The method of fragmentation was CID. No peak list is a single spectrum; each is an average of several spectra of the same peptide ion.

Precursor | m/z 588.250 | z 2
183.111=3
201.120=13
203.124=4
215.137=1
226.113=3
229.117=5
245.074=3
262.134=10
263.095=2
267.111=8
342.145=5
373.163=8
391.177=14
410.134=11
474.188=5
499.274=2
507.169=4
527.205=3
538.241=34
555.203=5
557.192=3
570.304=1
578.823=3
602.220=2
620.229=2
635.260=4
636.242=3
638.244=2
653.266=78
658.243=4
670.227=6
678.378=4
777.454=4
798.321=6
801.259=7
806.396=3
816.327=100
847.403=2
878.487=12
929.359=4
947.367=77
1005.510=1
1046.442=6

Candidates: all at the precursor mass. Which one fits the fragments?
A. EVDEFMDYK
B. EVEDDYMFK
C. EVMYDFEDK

Answer: C
Matching the b and y ions to the spectrum gives 4 for A, 4 for B and 10 for C.

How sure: 0.99
Marked peaks:
y2	262.13
y3	391.18
y4	538.24
y5	653.27
y6	816.33
y7	947.37
y7(2+)	474.19
y8	1046.44
b2	229.12
b5	638.24
y3-H2O	373.16
y5-H2O	635.26
y5-NH3	636.24
y6-H2O	798.32
y7-H2O	929.36
b3-H2O	342.15
b5-H2O	620.23
a2	201.12
int. ED	245.07
int. DF	263.10
int. MYD	410.13
int. DFED	507.17
int. YDFE	555.20
int. MYDF	557.19